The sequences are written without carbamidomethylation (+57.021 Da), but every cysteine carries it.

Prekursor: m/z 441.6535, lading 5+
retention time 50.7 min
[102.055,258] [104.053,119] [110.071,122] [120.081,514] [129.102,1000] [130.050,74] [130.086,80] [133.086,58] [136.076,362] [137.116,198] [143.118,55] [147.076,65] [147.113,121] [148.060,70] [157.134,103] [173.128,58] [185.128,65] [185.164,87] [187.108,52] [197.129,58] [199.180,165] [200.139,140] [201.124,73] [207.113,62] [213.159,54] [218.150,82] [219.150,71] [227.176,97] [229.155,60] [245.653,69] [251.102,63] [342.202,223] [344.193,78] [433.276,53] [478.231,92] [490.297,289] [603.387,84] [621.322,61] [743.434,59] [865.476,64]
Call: LAKYN[+0.9840]QLLRIEEELGSKAK, 60% / LAKYNQ[+0.9840]LLRIEEELGSKAK, 25% / LAKYNQLLRIEEELGSKAK picked at isotope +1, 5%
Protein's organism: Homo sapiens
Measured neutral mass: 2203.231 Da
What each peak is for the first candidate:
y1-H2O+: 129.102
Imm-Y: 136.076
y5+: 490.297
Imm-E: 102.055
y2-H2O+: 200.139
y1+: 147.113
a2+: 157.134
int AKYN[+0.9840]: 478.231
y6+: 603.387
y2+: 218.150
y1-NH3+: 130.086
int GSKA: 344.193
y2-NH3+: 201.124
y5++: 245.653
b2+: 185.128
y13++: 743.434
y4+: 433.276

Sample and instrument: Species of origin: Homo sapiens. Sample details: material: cell lysate; method: SILAC, Q Exactive; silac pair: MCF-10A vs MCF-7. Cleavage enzyme: trypsin. For these spectra the fragmentation method was HCD.